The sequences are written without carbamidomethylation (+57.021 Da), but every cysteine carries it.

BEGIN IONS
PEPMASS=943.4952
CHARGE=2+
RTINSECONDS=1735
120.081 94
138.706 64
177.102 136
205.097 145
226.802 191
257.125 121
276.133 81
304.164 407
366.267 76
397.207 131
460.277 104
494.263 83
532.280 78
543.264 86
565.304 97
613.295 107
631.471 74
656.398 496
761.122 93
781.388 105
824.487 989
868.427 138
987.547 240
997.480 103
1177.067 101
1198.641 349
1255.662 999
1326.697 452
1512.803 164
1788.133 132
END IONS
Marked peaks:
* 120.081 = immonium F
* 177.102 = a2
* 205.097 = b2
* 257.125 = internal-AGQ
* 304.164 = b3
* 397.207 = internal-APVE
* 460.277 = y4
* 656.398 = y6
* 824.487 = y8
* 987.547 = y9
* 1198.641 = y11
* 1255.662 = y12
* 1326.697 = y13
Call: GFVAGQAGPNYPAPVEAIK (99%)
Chemical formula: C87H132N22O25 | Calculated mass: 1884.9734 Da | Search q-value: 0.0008 | Precursor neutral mass: 1884.976 Da | Order not fixed by the main ion series: G1-F2, A4-Q6, P9-N10, P12-A13, P14-V15, E16-K19

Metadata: The protease used was trypsin. These spectra were measured on Orbitrap Exploris 240.